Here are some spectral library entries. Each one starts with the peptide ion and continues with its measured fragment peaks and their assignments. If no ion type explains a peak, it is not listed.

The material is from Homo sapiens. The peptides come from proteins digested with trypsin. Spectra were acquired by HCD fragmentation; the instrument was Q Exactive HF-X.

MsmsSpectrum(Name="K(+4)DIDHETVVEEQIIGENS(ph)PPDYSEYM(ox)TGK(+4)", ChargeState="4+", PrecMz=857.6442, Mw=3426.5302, ms2=[(213.0878,0.311,"internal-PD"),(309.2077,0.248,"y3"),(456.2417,0.229,"y4"),(462.7407,0.226,"b8-H2O(2+)"),(471.7456,0.541,"b8(2+)"),(521.2836,0.344,"b9(2+)"),(585.8004,0.341,"b10(2+)"),(613.3206,0.222,"b5"),(619.3073,0.253,"y5"),(650.3235,0.413,"b11(2+)"),(654.2928,0.994,"y11(2+)"),(714.3552,1.000,"b12(2+)"),(745.8212,0.211,"y13-H3PO4(2+)"),(770.8938,0.532,"b13(2+)"),(825.4077,0.269,"b7-H2O"),(827.4368,0.198,"b14(2+)"),(835.3825,0.544,"y7"),(838.8657,0.196,"y15-H3PO4(2+)"),(895.3992,0.259,"y16-H3PO4(2+)"),(942.4865,0.517,"b8"),(998.4370,0.396,"y8"),(1041.5542,0.453,"b9"),(1113.4813,0.265,"y9"),(1146.5242,0.276,"y10-CH4SO"),(1170.6100,0.362,"b10"),(1210.5272,0.811,"y10"),(1243.5804,0.239,"y11-CH4SO"),(1299.6334,0.210,"b11"),(1307.5870,0.853,"y11"),(1376.5984,0.234,"y12-H3PO4"),(1427.6904,0.245,"b12")])
Confidence: 99%